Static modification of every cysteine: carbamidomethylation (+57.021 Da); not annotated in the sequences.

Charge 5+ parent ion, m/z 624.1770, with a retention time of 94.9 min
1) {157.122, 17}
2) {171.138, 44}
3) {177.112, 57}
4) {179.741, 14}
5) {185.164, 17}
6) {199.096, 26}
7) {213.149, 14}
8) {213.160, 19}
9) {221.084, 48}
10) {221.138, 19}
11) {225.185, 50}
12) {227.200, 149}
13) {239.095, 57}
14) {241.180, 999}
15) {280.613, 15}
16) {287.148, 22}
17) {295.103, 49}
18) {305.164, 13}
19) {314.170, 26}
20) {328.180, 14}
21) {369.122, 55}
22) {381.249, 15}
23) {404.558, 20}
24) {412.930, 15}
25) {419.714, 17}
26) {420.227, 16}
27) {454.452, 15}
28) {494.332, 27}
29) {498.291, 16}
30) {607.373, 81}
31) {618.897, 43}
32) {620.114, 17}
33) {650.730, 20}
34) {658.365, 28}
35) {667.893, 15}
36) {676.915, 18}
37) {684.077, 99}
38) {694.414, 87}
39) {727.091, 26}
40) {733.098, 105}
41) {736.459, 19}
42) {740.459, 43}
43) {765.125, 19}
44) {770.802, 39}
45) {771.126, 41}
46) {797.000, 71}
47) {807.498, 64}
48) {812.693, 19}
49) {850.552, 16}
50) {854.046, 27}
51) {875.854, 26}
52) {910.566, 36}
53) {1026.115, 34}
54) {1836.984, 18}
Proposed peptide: APLVLAELLFTENIIKDVQKNRPLLLR (0.90)
Chemical formula: C144H246N38O38
Monoisotopic mass: 3115.8485 Da
Explained intensity: 27%
Bonds covered: 10 of 26
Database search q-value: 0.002
Species: Drosophila melanogaster
Order not fixed by the main ion series: A1-V4, A6-E7, T11-E12, N13-I14, K16-D17, V18-R27
Fragment ions: {"314.17": "LAE internal", "381.25": "b4", "412.93": "y10+++", "494.33": "b5", "607.37": "y15+++", "618.90": "y10++", "667.89": "y11-NH3++", "684.08": "y17+++", "694.41": "b7", "733.10": "y18+++", "740.46": "y12++", "770.80": "y19+++", "797.00": "y13++", "807.50": "b8", "910.57": "y15++"}

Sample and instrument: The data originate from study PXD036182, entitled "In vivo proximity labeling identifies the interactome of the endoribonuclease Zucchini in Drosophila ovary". The biological material was derived from Drosophila melanogaster. Sample details: material: ovary; extract: streptavidin-enriched biotinylated peptides. The sample was digested using trypsin. Acquisition: HCD on Orbitrap Eclipse.